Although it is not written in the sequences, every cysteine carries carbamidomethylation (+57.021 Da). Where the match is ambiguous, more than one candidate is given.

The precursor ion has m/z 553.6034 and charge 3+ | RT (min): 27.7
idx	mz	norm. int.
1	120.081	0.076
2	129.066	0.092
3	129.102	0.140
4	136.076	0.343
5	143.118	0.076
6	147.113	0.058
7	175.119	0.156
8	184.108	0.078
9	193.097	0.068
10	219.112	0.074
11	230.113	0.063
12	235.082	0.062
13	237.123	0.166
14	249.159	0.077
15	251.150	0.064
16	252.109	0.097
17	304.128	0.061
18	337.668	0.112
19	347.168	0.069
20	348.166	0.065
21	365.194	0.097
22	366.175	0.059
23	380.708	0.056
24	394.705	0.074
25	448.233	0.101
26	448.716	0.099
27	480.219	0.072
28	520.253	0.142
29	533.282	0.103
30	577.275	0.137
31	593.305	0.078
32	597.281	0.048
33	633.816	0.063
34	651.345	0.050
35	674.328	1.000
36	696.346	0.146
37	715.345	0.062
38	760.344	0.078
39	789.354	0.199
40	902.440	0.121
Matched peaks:
175.119: y1 +R
448.233: y3 +CL
577.275: y4 +E
674.328: y5 +P
337.668: y5^2
789.354: y6 +D
902.440: y7 +L
520.253: y8^2 +H
633.816: y10^2 +LN
715.345: y11^2 +Y
129.066: b2 +AG
230.113: b3 +T
597.281: b11-18^2
251.150: int HL
252.109: int NH
365.194: int LNH
366.175: int HLD
480.219: int NHLD
136.076: immonium Y
ID: AGTYLNHLDPECLR
Estimated confidence: very high, 99%
Mods: only the fixed ones | Chemical formula: C71H111N21O23S | Monoisotopic mass: 1657.7882 Da | Explained intensity: 63% | Protein's organism: Aliivibrio salmonicida | Precursor neutral mass: 1657.788 Da

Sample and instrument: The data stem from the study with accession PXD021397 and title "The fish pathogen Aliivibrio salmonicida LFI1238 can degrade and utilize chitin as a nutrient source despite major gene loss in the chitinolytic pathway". The sample under study is from Aliivibrio salmonicida LFI1238. Conditions of this sample: strain: LFI1238; medium: minimal medium with 1% beta-chitin as sole carbon source; time: mid-exponential phase. Digestion was done with trypsin. Fragmentation: HCD; instrument: Q Exactive.